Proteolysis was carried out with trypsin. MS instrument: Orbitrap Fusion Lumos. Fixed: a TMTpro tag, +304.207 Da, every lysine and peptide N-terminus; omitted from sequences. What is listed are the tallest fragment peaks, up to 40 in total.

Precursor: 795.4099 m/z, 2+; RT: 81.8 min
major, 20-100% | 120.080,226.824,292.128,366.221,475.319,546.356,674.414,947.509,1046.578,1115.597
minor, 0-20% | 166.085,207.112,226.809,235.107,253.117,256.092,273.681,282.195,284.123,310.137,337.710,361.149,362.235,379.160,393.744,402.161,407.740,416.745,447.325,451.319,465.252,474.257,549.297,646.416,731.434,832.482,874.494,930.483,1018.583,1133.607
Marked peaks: 947.509 (b7), 546.356 (b3), 674.414 (b4), 475.319 (b2), 292.128 (y3-H2O), 1115.597 (b9-H2O), 120.080 (F immonium), 1046.578 (b8), 235.107 (y2-H2O), 832.482 (b6), 731.434 (b5), 253.117 (y2), 166.085 (y1), 1133.607 (b9), 362.235 (b1), 310.137 (y3), 379.160 (internal SFGS), 447.325 (a2), 402.161 (internal QGTD), 1018.583 (a8), 646.416 (a4), 930.483 (b7-NH3)
Match: GLAQGTDVSFGSF
Assignment confidence: almost certain, 99%
PTMs: only the fixed ones
Precursor error: -0.3 ppm
Backbone bonds with an ion: 12 of 12
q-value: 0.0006
Neutral mass: 1588.805 Da
Termini: one end was not made by the enzyme
Stretches of unproven order: none